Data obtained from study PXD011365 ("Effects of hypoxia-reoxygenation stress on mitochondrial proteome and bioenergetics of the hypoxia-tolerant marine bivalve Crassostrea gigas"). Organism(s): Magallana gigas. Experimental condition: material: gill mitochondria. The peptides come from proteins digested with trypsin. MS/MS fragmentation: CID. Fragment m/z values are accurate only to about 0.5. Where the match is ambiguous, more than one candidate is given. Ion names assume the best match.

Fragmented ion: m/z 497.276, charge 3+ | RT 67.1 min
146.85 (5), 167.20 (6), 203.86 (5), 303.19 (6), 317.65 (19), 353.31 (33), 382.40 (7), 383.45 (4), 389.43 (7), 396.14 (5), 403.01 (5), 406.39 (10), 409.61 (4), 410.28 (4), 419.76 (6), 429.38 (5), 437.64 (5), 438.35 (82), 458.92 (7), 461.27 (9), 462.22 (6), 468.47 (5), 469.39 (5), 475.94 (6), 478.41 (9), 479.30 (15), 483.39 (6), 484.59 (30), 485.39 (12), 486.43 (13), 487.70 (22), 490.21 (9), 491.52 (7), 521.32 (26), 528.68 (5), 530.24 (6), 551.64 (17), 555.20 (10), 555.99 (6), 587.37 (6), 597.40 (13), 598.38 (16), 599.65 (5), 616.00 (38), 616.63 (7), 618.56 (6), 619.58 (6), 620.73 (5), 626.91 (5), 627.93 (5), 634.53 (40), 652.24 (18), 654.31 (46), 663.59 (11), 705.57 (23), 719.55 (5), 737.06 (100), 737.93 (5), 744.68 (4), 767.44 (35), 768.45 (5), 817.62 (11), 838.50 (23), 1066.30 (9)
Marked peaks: 406.39 (y3+ +KMK), 203.86 (y3++), 521.32 (y4+ +D), 634.53 (y5+ +I), 705.57 (y6+ +A), 353.31 (y6++), 438.35 (y8++ +GL), 551.64 (y10++ +LI), 616.00 (y11++ +E), 597.40 (b5-H2O+), 767.44 (b7-H2O+), 838.50 (b8-H2O+), 663.59 (b12-H2O++), 768.45 (b7-H2O+ 13C)
Possible identities:
1. QMELIGLAIDKMK 99%
PTMs: none | Calculated monoisotopic mass: 1488.8044 Da | Matched intensity: 40% | Bonds covered: 7 of 12 | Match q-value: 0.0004